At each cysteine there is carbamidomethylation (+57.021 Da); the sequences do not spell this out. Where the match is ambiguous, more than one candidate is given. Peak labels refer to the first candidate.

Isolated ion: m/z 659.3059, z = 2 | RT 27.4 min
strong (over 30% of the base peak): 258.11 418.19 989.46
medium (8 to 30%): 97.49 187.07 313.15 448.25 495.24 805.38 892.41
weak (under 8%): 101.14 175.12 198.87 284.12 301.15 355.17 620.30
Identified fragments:
  175.12 y1 +R
  448.25 y4 +SVS
  620.30 y6 +GD
  805.38 y8 +GQ
  892.41 y9 +S
  989.46 y10 +P
  495.24 y10^2
  187.07 b2 +AD
  258.11 b3 +A
  313.15 internal APSG
Leading candidate: ADAAPSGQGDSVSR (prob. 99%)
Modifications: none
Formula: C51H84N18O23
Calculated monoisotopic mass: 1316.5957 Da
Precursor error: +1.2 ppm
Intensity explained: 75%
Cleavages seen: 8 of 13
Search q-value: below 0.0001
Measured neutral mass: 1316.597 Da
Order taken from the database: A1-D2, G7-Q8, G9-D10, S11-S13

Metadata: Species in the dataset: Macaca mulatta and Rattus norvegicus. Digestion: trypsin. Instrument for these spectra: Q Exactive.